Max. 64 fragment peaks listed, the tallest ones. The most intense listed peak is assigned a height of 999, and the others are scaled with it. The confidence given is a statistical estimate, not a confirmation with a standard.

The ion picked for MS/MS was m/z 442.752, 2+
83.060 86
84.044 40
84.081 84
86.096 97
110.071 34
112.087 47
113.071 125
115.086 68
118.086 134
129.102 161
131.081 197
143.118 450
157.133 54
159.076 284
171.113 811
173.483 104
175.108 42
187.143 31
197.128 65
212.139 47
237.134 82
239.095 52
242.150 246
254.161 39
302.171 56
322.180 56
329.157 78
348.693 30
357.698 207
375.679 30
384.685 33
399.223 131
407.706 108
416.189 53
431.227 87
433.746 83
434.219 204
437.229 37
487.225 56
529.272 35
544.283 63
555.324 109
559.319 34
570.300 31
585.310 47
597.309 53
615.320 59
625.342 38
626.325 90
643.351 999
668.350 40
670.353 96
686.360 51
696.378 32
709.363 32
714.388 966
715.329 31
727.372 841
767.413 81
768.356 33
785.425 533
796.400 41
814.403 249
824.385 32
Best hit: VAAPRTNGV, 99%
Molecular formula: C37H65N13O12 | Calculated mass: 883.4876 Da | Matched intensity: 53% | Backbone bonds with an ion: 5 of 8 | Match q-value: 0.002 | Source protein: Protein FAM168A (FAM168A, Q92567) | Observed mass: 883.489 Da | Stretches of unproven order: P4-N7
Ion assignments: imm R-17 at 112.087; y1 at 118.086; a2 at 143.118; b2 at 171.113; y2 at 175.108; b3 at 242.150; int PR at 254.161; y6^2 at 322.180; y7-18^2 at 348.693; y7^2 at 357.698; precursor-18^2 at 433.746; y5-17 at 529.272; y6-18 at 625.342; y6-17 at 626.325; y6 at 643.351; y7-18 at 696.378; y7 at 714.388; b8 at 767.413; y8 at 785.425
Another precursor seems to contribute: ASGDRPPSV (2+), giving b2 at 159.076; y3 at 302.171; y4 at 399.223; b5 at 487.225; y5 at 555.324; y6 at 670.353; y7 at 727.372; y8 at 814.403

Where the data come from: The analysed material came from Homo sapiens. Conditions of this sample: run type: fraction series; strain: SK-N-MC expressing HLA-A*02:01; material: cells; health: Ewing sarcoma; treatment: interferon gamma; dose: 100 IU/mL; time: 24 h; extract: HLA class I peptides (bb7.2 immunoprecipitation); fraction: 9. Prep note: protease digestion skipped. The instrument was Orbitrap Fusion, and the fragmentation method was HCD.